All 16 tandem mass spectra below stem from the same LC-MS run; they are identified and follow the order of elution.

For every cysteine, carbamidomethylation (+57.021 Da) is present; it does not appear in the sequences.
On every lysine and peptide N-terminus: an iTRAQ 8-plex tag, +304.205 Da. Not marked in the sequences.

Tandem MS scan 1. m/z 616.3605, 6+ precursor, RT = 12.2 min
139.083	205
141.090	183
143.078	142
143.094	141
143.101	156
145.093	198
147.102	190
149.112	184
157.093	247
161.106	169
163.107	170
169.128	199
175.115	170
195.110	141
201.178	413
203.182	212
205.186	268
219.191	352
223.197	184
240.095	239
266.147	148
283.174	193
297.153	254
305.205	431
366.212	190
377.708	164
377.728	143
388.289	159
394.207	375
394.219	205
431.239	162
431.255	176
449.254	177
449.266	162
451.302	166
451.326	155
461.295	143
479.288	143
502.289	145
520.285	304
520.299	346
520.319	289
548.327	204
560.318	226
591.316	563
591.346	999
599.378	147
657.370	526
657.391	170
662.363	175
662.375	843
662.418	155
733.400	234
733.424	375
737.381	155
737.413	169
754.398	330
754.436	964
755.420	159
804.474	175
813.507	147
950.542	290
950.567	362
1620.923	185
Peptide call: GSAAAAAQQQKPPAQLPSKPVPPSQAVR
Posterior probability: 0.90
Modifications: only the fixed ones
Intensity explained: 30%
Peak identities: 377.708 is y7^2+, 394.207 is int. PPAQ, 431.255 is b2-H2O, 449.266 is b2, 502.289 is b3-H2O, 520.299 is b3, 560.318 is y5, 591.346 is b4, 657.370 is y6, 662.375 is b5, 733.424 is b6, 737.381 is y7-NH3, 950.542 is y9, 1620.923 is b11

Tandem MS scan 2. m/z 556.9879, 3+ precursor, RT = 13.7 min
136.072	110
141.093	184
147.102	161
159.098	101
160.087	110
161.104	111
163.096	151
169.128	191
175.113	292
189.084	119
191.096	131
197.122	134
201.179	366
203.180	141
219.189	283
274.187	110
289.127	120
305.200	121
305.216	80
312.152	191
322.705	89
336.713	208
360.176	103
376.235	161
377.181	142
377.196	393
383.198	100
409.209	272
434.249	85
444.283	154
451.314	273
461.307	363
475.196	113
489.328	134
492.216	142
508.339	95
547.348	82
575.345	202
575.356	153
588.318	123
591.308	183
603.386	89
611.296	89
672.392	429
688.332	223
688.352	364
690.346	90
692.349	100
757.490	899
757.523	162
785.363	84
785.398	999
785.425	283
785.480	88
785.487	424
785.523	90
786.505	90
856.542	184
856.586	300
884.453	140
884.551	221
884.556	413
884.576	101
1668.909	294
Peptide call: RNPIVPPVDAMR
Posterior probability: 0.99
Modifications: only the fixed ones
Intensity explained: 42%
Peak identities: 289.127 is y2-NH3, 312.152 is int. PVD, 336.713 is b3^2+, 360.176 is y3-NH3, 377.196 is y3, 409.209 is int. PPVD, 461.307 is b1, 475.196 is y4-NH3, 492.216 is y4, 575.356 is b2, 603.386 is int. PIVPPV, 688.352 is y6, 757.490 is a4, 785.398 is y7, 785.487 is b4, 884.453 is y8, 884.556 is b5

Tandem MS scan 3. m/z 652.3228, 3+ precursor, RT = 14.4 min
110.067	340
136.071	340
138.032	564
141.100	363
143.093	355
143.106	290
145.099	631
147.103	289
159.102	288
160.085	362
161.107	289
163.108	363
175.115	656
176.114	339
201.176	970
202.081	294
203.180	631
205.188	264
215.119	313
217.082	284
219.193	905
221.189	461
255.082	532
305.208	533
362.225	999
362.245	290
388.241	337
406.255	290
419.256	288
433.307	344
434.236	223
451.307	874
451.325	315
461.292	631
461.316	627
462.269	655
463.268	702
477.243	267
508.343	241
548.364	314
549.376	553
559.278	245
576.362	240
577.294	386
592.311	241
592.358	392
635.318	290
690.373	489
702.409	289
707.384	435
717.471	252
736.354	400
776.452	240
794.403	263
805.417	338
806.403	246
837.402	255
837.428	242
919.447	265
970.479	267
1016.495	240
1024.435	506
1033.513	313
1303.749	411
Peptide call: GVMDSQNNDLDSVTR
Posterior probability: 0.90
Modifications: only the fixed ones
Intensity explained: 12%
Peak identities: 433.307 is a2, 462.269 is y4, 559.278 is y5-H2O, 577.294 is y5, 690.373 is y6, 794.403 is b5, 805.417 is y7, 919.447 is y8

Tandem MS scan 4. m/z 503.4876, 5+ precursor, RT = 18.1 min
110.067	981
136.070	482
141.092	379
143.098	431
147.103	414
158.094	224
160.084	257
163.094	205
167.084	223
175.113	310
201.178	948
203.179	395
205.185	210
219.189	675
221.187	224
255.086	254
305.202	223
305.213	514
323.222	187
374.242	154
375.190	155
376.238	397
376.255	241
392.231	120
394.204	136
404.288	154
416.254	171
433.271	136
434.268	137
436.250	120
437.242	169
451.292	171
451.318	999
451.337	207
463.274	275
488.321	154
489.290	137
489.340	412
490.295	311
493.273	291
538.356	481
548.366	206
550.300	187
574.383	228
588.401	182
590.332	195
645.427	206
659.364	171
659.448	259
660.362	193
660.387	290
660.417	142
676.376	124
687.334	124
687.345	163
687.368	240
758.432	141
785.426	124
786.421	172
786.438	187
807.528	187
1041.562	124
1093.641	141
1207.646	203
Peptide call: MGGHVVQGHVDGTGLILSK
Posterior probability: 0.90
Modifications: only the fixed ones
Intensity explained: 21%
Peak identities: 305.213 is intact tag, 374.242 is y4-NH3^2+, 436.250 is b1, 451.318 is y1, 493.273 is b2, 538.356 is y2, 550.300 is b3, 659.364 is b17^3+, 687.345 is b4, 758.432 is a5, 786.421 is b5, 1207.646 is b9

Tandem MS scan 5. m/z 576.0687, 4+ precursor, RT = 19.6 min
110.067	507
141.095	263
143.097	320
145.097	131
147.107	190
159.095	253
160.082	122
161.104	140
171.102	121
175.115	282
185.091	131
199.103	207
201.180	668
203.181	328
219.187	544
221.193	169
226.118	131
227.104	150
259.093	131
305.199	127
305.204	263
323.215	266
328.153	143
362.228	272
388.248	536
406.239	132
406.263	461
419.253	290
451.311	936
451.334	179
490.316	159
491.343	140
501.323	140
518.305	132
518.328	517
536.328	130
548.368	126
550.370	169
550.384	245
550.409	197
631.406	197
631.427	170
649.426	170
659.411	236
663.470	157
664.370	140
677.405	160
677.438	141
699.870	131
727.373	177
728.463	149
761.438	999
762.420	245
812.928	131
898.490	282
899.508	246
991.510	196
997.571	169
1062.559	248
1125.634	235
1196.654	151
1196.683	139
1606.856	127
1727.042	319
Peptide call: TIGTPETTAQVHPQLFTR
Posterior probability: 0.99
Modifications: only the fixed ones
Intensity explained: 25%
Peak identities: 328.153 is int. TPE, 406.263 is b1, 491.343 is a2, 518.305 is y4-H2O, 536.328 is y4, 548.368 is a3, 659.411 is b4-H2O, 664.370 is y5, 677.405 is b4, 699.870 is y12^2+, 761.438 is y6, 812.928 is y14^2+, 898.490 is y7, 997.571 is y8, 1125.634 is y9, 1196.654 is y10, 1606.856 is y14-H2O

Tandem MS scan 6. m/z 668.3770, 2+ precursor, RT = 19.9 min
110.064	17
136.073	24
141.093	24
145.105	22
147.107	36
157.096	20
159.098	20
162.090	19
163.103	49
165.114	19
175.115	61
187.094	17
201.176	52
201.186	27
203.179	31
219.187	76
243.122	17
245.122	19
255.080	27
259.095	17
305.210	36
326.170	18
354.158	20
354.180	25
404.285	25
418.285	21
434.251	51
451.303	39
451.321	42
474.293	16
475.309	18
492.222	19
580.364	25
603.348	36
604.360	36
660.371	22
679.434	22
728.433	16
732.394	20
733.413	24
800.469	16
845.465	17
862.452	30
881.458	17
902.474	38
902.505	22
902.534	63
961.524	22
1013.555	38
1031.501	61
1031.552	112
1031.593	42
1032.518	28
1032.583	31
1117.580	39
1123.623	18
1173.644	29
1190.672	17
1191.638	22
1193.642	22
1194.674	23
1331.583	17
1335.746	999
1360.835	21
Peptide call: EGLEEVISR
Posterior probability: 0.90
Modifications: only the fixed ones
Intensity explained: 44%
Peak identities: 245.122 is y2-NH3, 434.251 is b1, 603.348 is y5, 604.360 is b3, 732.394 is y6, 733.413 is b4, 845.465 is y7, 862.452 is b5, 902.505 is y8, 961.524 is b6, 1335.746 is precursor

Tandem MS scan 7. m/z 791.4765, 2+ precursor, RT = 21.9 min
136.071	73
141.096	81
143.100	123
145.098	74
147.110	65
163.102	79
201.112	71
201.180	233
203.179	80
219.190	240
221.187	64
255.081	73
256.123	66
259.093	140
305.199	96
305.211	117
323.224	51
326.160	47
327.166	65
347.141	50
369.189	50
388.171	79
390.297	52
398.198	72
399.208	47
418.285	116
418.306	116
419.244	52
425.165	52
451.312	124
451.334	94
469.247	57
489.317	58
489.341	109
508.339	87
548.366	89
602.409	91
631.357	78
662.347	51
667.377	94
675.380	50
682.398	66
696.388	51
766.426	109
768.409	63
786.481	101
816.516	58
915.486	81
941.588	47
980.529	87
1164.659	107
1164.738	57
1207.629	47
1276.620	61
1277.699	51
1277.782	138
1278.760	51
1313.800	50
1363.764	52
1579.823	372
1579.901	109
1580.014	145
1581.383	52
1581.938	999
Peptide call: LAIVDEEGK
Posterior probability: 0.90
Modifications: only the fixed ones
Intensity explained: 30%
Peak identities: 305.211 is intact tag, 390.297 is a1, 451.312 is y1, 489.341 is b2, 508.339 is y2, 602.409 is b3, 766.426 is y4, 816.516 is b5, 980.529 is y6, 1164.659 is y8, 1581.938 is precursor

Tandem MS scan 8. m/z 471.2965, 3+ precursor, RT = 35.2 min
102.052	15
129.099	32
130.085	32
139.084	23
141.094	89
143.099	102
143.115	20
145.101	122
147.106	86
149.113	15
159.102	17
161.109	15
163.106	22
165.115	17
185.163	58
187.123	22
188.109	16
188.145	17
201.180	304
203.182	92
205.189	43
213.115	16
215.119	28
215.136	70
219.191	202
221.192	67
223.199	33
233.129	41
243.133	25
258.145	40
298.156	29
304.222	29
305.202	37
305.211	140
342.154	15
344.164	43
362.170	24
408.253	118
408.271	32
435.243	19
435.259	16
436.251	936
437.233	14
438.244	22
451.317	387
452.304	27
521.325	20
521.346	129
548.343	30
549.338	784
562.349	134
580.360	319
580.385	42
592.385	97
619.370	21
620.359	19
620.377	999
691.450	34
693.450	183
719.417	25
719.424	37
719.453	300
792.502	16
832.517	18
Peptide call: MLAVLEK
Posterior probability: 0.98
Modifications: only the fixed ones
Intensity explained: 69%
Peak identities: 215.136 is int. LE-CO, 243.133 is int. LE, 305.211 is intact tag, 408.253 is a1, 436.251 is b1, 451.317 is y1, 521.346 is a2, 549.338 is b2, 562.349 is y2-H2O, 580.360 is y2, 592.385 is a3, 620.377 is b3, 691.450 is a4, 693.450 is y3, 719.453 is b4, 792.502 is y4, 832.517 is b5

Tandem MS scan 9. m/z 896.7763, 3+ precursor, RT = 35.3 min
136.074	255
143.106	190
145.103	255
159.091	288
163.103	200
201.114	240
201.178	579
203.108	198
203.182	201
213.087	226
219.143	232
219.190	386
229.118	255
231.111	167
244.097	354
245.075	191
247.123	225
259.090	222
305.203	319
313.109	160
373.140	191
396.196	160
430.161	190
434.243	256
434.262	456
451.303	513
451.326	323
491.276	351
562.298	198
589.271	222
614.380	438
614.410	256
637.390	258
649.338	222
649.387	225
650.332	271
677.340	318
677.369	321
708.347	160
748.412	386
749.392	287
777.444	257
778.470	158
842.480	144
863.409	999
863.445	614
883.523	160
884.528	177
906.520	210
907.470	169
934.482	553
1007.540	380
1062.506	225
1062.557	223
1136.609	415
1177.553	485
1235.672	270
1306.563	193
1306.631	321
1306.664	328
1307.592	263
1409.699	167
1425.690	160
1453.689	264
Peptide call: EGWADAQDEFVETEYYK
Posterior probability: 0.99
Modifications: only the fixed ones
Intensity explained: 27%
Peak identities: 136.074 is imm(Y), 159.091 is imm(W), 434.262 is b1, 451.326 is y1, 491.276 is b2, 614.380 is y2, 677.369 is b3, 777.444 is y3, 863.409 is b5, 1007.540 is y5, 1062.506 is b7, 1177.553 is b8, 1306.563 is b9

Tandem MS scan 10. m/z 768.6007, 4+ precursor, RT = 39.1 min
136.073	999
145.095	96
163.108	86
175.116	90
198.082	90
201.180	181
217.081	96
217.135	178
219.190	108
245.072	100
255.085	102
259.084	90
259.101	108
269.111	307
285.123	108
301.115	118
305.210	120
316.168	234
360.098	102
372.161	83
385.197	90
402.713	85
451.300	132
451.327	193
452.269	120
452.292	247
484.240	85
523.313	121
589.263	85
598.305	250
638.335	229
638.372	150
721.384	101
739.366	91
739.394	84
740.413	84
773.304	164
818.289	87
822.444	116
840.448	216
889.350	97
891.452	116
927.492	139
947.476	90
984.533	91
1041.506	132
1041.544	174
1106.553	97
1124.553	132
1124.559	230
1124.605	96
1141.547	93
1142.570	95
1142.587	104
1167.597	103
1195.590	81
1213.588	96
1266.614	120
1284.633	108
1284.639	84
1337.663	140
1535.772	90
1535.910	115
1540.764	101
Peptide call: FADTTSGGTAAASDPFASAGGADEDDLYS
Posterior probability: 0.90
Modifications: only the fixed ones
Intensity explained: 38%
Peak identities: 136.073 is imm(Y), 269.111 is y2, 305.210 is intact tag, 360.098 is int. DED, 452.269 is b1, 523.313 is b2, 638.335 is b3, 721.384 is b4-H2O, 739.394 is b4, 822.444 is b5-H2O, 840.448 is b5, 1041.506 is b8, 1124.553 is b9-H2O, 1142.570 is b9, 1195.590 is b10-H2O, 1213.588 is b10, 1266.614 is b11-H2O, 1284.639 is b11, 1337.663 is b12-H2O

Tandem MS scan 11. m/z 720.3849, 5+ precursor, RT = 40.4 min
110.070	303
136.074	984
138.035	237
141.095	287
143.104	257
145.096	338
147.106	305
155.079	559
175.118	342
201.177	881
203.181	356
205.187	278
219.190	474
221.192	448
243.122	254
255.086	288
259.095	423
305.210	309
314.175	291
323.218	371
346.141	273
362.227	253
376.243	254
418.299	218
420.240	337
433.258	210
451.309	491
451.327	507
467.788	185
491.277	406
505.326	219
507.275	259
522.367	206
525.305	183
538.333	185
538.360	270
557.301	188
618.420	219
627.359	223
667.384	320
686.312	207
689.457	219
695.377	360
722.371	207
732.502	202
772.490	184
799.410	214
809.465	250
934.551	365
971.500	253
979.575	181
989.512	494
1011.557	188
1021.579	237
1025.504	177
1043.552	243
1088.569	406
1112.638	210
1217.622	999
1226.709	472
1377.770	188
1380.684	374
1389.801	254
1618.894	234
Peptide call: AHNFTNVEYPLSNLASGISGEASPGLESK
Posterior probability: 0.90
Modifications: only the fixed ones
Intensity explained: 34%
Peak identities: 110.070 is imm(H), 136.074 is imm(Y), 305.210 is intact tag, 314.175 is b3^2+, 376.243 is b1, 451.327 is y1, 467.788 is y6^2+, 525.305 is int. PLSNL, 538.360 is y2, 627.359 is b3, 667.384 is y3, 934.551 is y6, 971.500 is b6-H2O, 989.512 is b6, 1021.579 is y7, 1088.569 is b7, 1217.622 is b8, 1380.684 is b9

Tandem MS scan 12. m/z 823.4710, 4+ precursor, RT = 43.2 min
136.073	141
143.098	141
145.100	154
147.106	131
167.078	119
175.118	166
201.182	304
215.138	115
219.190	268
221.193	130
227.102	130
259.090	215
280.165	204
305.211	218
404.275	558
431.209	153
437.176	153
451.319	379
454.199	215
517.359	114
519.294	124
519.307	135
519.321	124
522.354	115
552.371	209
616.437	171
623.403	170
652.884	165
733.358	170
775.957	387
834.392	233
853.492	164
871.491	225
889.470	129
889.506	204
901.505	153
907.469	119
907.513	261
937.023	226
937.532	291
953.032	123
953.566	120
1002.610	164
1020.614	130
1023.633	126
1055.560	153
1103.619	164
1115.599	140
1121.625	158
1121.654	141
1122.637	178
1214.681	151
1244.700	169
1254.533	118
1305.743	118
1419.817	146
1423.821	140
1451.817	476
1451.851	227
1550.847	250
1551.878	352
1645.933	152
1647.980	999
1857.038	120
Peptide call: VDISTSITPSIPGANNPVTVGITEATK
Posterior probability: 0.90
Modifications: only the fixed ones
Intensity explained: 29%
Peak identities: 305.211 is intact tag, 404.275 is b1, 451.319 is y1, 519.307 is b2, 552.371 is y2, 623.403 is y3, 652.884 is y10-H2O^2+, 853.492 is y5, 889.506 is b6-H2O, 907.513 is b6, 937.023 is y16^2+, 937.532 is y16^2+ iso1, 1103.619 is b8-H2O, 1121.625 is b8, 1122.637 is b8 iso1, 1305.743 is b10, 1419.817 is y11

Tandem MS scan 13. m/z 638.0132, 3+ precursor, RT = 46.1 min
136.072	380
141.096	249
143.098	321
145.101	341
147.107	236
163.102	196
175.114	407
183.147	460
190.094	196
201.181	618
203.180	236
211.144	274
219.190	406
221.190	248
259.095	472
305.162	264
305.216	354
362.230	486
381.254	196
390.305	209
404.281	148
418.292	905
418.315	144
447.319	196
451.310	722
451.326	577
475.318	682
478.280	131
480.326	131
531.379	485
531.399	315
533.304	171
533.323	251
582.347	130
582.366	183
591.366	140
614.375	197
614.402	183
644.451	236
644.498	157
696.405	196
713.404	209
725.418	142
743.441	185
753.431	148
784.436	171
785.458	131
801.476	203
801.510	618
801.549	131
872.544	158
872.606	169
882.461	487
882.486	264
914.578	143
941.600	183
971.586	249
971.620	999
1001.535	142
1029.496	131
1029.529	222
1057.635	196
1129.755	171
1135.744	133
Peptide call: IDYGEFVAMMK
Posterior probability: 0.99
Modifications: only the fixed ones
Intensity explained: 21%
Peak identities: 305.216 is intact tag, 390.305 is a1, 418.292 is b1, 451.326 is y1, 533.323 is b2, 582.366 is y2, 696.405 is b3, 713.404 is y3, 784.436 is y4, 882.461 is b5, 1001.535 is a6, 1029.529 is b6

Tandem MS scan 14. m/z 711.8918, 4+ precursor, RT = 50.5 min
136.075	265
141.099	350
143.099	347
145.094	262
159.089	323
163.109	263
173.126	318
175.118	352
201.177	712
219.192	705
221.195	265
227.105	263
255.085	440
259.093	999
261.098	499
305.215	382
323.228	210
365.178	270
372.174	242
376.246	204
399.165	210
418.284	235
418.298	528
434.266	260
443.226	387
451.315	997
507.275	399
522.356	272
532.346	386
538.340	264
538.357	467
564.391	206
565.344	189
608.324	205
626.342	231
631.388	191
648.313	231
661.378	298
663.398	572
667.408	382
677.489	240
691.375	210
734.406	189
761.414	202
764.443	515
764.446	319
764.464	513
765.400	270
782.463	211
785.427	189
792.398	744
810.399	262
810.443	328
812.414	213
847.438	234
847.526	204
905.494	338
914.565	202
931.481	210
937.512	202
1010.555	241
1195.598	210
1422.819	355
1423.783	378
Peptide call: SDTTTISQLTALLTSDQPESK
Posterior probability: 0.90
Modifications: only the fixed ones
Intensity explained: 22%
Peak identities: 305.215 is intact tag, 451.315 is y1, 507.275 is b2, 538.357 is y2, 608.324 is b3, 764.446 is y4, 792.398 is b5-H2O, 810.399 is b5, 905.494 is b6-H2O, 1195.598 is y8, 1423.783 is b11

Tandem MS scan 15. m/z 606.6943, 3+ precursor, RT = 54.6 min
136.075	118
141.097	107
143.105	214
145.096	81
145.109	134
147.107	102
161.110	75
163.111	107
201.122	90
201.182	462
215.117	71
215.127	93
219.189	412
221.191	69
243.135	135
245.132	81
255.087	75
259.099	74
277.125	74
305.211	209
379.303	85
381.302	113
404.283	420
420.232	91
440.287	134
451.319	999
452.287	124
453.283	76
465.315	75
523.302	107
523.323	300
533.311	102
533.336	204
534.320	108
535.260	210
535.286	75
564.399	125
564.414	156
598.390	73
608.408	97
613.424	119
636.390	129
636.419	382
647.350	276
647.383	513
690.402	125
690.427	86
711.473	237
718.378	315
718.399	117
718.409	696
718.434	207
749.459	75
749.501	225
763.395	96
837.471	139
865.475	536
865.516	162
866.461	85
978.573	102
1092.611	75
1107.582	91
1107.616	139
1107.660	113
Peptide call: VENAFLEFLK
Posterior probability: 0.99
Modifications: only the fixed ones
Intensity explained: 23%
Peak identities: 404.283 is b1, 451.319 is y1, 564.399 is y2, 711.473 is y3, 718.399 is b4, 865.475 is b5, 978.573 is b6, 1107.616 is b7

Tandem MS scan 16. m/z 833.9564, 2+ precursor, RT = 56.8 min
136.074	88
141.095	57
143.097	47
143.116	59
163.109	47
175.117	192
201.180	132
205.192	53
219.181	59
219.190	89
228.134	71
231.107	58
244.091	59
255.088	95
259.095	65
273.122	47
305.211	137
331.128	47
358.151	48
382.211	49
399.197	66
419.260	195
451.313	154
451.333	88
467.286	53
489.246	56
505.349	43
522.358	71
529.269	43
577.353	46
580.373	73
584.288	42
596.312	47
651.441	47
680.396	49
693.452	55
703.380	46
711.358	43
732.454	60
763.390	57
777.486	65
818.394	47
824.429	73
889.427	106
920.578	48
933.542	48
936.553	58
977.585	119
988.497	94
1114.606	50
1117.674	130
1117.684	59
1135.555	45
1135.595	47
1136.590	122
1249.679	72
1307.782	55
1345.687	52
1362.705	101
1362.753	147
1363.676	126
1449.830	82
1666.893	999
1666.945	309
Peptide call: NLFVASFFFDR
Posterior probability: 0.90
Modifications: only the fixed ones
Intensity explained: 27%
Peak identities: 273.122 is y2-NH3, 419.260 is b1, 584.288 is y4, 818.394 is y6, 889.427 is y7, 936.553 is b6, 988.497 is y8, 1666.893 is precursor

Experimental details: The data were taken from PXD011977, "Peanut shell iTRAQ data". The sample was sourced from Arachis hypogaea. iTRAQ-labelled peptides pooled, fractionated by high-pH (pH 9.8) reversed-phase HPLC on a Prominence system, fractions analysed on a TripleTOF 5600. Experimental condition: run type: fraction series; material: shell; extract: high-pH reversed-phase peptide fraction; itraq channels: mixed treatment conditions. The peptides come from proteins digested with trypsin. Analysis was carried out on TripleTOF 5600.